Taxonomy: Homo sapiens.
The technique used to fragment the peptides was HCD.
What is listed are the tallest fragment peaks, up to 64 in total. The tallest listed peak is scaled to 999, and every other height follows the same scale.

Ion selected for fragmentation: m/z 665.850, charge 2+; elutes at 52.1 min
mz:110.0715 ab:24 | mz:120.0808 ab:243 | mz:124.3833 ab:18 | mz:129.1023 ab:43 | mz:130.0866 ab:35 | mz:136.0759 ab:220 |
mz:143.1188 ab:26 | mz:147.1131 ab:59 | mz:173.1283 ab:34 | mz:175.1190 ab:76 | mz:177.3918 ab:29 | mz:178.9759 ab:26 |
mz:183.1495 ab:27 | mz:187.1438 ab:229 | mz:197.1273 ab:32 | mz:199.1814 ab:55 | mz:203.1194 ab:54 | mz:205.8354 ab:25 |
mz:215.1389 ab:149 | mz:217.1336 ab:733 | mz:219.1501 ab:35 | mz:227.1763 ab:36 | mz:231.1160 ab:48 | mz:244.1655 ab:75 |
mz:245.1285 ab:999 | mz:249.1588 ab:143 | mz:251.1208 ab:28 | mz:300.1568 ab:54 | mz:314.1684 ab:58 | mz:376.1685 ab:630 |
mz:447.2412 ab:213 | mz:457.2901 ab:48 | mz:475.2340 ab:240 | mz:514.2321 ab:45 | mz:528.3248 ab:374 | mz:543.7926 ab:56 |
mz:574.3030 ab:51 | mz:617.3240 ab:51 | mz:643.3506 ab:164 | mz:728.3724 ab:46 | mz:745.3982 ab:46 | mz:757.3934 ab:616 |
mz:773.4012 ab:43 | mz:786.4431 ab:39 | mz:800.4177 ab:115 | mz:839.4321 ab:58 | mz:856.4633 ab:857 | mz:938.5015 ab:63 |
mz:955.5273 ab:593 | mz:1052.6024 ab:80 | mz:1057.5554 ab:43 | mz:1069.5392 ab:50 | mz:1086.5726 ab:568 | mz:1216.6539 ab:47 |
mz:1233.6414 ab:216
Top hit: PFMVVNDAGRPK
Confidence: 99%
Mods: none
Theoretical neutral mass: 1329.6863 Da
Share of listed intensity explained: 79%
Backbone bonds with an ion: 10 of 11
Organism: Homo sapiens
Measured neutral mass: 1329.685 Da
Residues the ladder does not order: G9-R10
Peak identities:
ion	m/z
y_1	147.1131
y_2	244.1655
y_4	457.2901
y_5	528.3248
y_6	643.3506
y_7	757.3934
y_8	856.4633
y_9	955.5273
y_10	1086.5726
y_10 2+	543.7926
y_11	1233.6414
y_11 2+	617.3240
b_2	245.1285
b_3	376.1685
b_4	475.2340
b_5	574.3030
y_1-H2O	129.1023
y_1-NH3	130.0866
y_8-NH3	839.4321
y_9-NH3	938.5015
a_2	217.1336
a_4	447.2412
int MV-CO	203.1194
int MV	231.1160
F immonium	120.0808